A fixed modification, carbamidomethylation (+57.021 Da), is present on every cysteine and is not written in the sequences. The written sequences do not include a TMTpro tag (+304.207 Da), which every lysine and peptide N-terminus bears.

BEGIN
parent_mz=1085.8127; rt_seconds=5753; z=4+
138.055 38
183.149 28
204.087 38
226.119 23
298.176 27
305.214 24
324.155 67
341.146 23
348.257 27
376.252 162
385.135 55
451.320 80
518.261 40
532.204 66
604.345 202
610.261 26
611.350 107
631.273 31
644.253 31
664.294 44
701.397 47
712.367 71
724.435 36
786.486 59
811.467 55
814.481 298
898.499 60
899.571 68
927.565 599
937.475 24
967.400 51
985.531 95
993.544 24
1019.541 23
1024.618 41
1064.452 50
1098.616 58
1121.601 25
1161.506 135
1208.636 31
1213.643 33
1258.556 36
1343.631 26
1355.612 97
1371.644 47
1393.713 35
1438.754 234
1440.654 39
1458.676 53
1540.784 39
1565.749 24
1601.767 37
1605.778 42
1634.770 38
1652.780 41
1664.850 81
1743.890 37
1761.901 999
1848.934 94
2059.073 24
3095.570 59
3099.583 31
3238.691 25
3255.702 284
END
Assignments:
m/z 451.320: y1 +K
m/z 611.350: y2 +C
m/z 724.435: y3 +I
m/z 811.467: y4 +S
m/z 898.499: y5 +S
m/z 985.531: y6 +S
m/z 1098.616: y7 +L
m/z 1213.643: y8 +D
m/z 1438.754: y10 +PQ
m/z 1664.850: y12 +PE
m/z 1761.901: y13 +P
m/z 1848.934: y14 +S
m/z 2059.073: y16 +PI
m/z 376.252: b1 +A
m/z 604.345: b3 +PM
m/z 701.397: b4 +P
m/z 814.481: b5 +L
m/z 927.565: b6 +L
m/z 1024.618: b7 +P
m/z 1743.890: y13-H2O
m/z 1601.767: y27-NH3++
m/z 348.257: a1
m/z 786.486: a5
m/z 899.571: a6
m/z 226.119: int PQ
m/z 298.176: int PIS
m/z 324.155: int PPE
m/z 341.146: int PQD
m/z 518.261: int PPPPE
m/z 644.253: int PQSSED
m/z 664.294: int PPEPQD
m/z 305.214: intact tag
Call: APMPLLPPPPPPEPQSSEDPISPPEPQDLSSSICK, high, 99%
Calculated monoisotopic mass: 4339.2253 Da | Mass error: -0.8 ppm | Share of listed intensity explained: 70% | From protein: Methyl-CpG-binding protein 2 (Mecp2, Q00566) | Precursor neutral mass: 4339.222 Da | Order not shown by the fragments: P2-M3, P8-D19, P20-I21, P24-E25, P26-Q27

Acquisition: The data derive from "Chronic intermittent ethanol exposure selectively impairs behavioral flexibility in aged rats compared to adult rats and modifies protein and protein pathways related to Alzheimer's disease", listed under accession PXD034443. The sample material stems from Rattus norvegicus. Conditions of this sample: material: hippocampus; time: aged (70 weeks old at start); tmt mix: ethanol gavage and water gavage rats; fraction: 2. Proteins were cut into peptides with trypsin. The mass spectrometer used for acquisition was Q Exactive HF.